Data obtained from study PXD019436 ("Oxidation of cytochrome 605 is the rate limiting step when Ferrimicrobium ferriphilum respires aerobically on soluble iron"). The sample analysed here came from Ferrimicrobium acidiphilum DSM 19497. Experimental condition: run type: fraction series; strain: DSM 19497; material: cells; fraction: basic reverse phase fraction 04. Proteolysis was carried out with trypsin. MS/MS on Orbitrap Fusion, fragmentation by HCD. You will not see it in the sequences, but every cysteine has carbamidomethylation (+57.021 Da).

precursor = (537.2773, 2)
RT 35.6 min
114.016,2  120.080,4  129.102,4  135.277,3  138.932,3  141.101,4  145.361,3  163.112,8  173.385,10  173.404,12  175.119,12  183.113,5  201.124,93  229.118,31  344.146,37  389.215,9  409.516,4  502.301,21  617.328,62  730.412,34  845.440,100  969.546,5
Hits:
- DLDIDLVDR | 0.99
Mods: none
Molecular formula: C45H76N12O18
Mass error: -0.0 ppm
Matched intensity: 86%
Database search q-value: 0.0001
From protein: Hypoxanthine phosphoribosyltransferase (hpt, A0A0D8FUN1)
Species: Ferrimicrobium acidiphilum
Order not fixed by the main ion series: D1-L2, V7-D8
Marked peaks: 175.119: y1, 201.124: a2, 229.118: b2, 344.146: b3, 389.215: y3, 502.301: y4, 617.328: y5, 730.412: y6, 845.440: y7